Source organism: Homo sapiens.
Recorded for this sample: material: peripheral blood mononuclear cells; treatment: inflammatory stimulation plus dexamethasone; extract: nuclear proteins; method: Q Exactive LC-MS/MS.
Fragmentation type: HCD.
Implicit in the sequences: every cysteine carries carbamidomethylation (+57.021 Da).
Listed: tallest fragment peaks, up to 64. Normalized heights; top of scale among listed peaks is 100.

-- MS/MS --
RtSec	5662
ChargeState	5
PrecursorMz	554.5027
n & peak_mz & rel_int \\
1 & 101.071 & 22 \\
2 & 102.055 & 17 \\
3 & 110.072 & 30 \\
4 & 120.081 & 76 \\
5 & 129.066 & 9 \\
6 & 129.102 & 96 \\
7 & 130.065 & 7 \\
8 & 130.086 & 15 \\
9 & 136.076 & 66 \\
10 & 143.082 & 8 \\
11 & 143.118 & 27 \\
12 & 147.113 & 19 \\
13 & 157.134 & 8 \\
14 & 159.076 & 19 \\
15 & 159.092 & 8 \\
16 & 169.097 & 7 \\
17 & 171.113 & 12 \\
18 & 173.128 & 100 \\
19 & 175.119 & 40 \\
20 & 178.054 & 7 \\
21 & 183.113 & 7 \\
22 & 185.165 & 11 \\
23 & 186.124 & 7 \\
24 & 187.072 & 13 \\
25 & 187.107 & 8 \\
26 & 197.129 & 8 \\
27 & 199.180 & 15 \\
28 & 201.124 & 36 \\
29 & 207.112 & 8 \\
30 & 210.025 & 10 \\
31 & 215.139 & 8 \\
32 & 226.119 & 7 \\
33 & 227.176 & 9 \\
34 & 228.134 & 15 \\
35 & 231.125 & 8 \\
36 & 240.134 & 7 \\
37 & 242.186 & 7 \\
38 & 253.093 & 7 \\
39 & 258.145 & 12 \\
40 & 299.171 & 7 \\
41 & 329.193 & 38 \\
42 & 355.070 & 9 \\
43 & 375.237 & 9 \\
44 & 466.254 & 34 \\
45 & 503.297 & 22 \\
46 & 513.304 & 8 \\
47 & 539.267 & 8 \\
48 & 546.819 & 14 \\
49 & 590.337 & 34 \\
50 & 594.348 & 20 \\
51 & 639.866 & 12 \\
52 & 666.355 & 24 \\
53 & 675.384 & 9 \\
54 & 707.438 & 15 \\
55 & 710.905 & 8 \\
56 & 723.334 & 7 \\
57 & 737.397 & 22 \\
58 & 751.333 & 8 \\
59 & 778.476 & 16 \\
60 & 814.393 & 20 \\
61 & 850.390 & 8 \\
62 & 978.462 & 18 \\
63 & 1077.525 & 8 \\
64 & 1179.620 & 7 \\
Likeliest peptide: TVGAVVVDHEGNVAAAVSSGGLALKHPGR
How sure: 0.99
Could also be: -
Modified residues: none
Theoretical neutral mass: 2767.4729 Da
Bond coverage: 14 of 28
Protein: Threonine aspartase 1 (TASP1, Q9H6P5)
Species: Homo sapiens
Measured neutral mass: 2767.477 Da
Ion assignments: 173.128: a2, 175.119: y1, 329.193: y3, 201.124: b2, 466.254: y4, 590.337: y12++, 110.072: immonium H, 503.297: y10++, 594.348: y5, 102.055: immonium E, 778.476: y7, 707.438: y6, 228.134: int(VGA), 546.819: y11++, 258.145: b3, 639.866: y13++, 675.384: y14++, 710.905: y15++, 183.113: b2-H2O, 299.171: int(GGLA), 240.134: b3-H2O